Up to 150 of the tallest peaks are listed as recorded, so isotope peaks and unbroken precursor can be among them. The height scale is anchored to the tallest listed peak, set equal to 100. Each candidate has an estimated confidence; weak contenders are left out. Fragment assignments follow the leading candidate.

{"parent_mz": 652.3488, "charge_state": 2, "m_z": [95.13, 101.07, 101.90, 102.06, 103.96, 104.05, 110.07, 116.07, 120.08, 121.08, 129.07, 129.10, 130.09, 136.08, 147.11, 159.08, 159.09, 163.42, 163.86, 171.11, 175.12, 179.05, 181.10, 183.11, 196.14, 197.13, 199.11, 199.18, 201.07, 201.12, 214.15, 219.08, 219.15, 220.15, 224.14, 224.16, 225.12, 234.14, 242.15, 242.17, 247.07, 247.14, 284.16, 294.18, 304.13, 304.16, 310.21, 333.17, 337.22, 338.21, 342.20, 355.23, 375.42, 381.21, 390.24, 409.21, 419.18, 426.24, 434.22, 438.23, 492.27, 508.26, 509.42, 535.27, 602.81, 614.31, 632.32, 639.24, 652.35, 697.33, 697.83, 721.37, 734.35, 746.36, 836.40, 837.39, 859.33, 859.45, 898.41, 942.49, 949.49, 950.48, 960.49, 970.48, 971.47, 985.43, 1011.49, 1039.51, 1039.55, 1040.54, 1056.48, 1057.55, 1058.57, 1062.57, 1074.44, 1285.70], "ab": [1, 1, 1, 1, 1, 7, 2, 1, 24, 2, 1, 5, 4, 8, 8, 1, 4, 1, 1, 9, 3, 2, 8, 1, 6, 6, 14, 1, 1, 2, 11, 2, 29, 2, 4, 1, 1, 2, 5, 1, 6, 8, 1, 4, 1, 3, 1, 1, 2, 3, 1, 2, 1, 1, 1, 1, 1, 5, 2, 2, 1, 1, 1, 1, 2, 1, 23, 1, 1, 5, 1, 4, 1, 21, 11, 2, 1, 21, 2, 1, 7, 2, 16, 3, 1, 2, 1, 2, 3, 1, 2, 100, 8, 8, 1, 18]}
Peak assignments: 147.11 y1 +K | 333.17 y3 +GE | 434.22 y4 +T | 535.27 y5 +T | 632.32 y6 +P | 746.36 y7 +N | 859.45 y8 +I | 960.49 y9 +T | 1057.55 y10 +P | 602.81 y11++ +F | 247.14 b2 +VF | 129.10 y1-H2O | 130.09 y1-NH3 | 614.31 y6-H2O | 942.49 y9-H2O | 1039.55 y10-H2O | 219.15 a2 | 159.08 internal-TG | 171.11 internal-PT-CO | 181.10 internal-PT-H2O | 199.11 internal-PT | 426.24 internal-PTIN | 102.06 E immonium | 120.08 F immonium | 121.08 F immonium 13C | 220.15 a2 13C
First choice: VFPTINPTTGEK [almost certain, 99%]
Modified residues: none
Elemental formula: C59H94N14O19
Monoisotopic mass: 1302.6820 Da
Intensity explained: 61%
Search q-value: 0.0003
Order taken from the database: G10-E11

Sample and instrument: Species sampled: Nematostella vectensis. Cleavage enzyme: trypsin. Mass spectrometer used: Q Exactive. Peaks come from MaxQuant's processed lists, in which most multiply charged fragments are given as 1+.